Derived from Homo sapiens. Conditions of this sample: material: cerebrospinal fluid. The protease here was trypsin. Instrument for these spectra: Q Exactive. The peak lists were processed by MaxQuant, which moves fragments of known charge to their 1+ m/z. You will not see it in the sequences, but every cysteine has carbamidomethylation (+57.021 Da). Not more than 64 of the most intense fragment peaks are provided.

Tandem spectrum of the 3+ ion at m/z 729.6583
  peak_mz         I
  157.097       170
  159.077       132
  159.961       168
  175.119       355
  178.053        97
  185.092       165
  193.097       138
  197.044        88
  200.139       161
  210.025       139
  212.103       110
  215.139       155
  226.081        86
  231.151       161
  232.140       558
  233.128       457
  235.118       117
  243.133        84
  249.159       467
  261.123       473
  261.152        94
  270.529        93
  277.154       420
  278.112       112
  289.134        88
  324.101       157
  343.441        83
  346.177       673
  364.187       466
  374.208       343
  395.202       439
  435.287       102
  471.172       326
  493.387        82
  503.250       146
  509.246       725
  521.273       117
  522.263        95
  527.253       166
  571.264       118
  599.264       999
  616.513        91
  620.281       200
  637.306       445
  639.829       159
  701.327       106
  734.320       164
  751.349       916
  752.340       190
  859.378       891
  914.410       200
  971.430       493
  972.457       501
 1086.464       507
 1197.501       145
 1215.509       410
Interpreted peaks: 175.119 = y1, 215.139 = int LE-CO, 232.140 = y2, 233.128 = int PY-CO, 243.133 = int LE, 249.159 = int YL-CO, 261.123 = int PY, 277.154 = int YL, 278.112 = int YN, 289.134 = b2, 324.101 = int CY, 374.208 = int PYL, 395.202 = y3, 471.172 = int CYF, 503.250 = int PYLE, 509.246 = y4, 521.273 = int FPYL, 599.264 = b4, 620.281 = y5-NH3, 637.306 = y5, 734.320 = y6-NH3, 751.349 = y6, 859.378 = b6, 914.410 = y7, 971.430 = y8, 972.457 = b7, 1086.464 = y9, 1197.501 = y10-H2O, 1215.509 = y10
Suggested sequence: KCYFPYLEN(+0.98)GYNQNYGR (uncertain, 40%) or none of these (uncertain, 60%)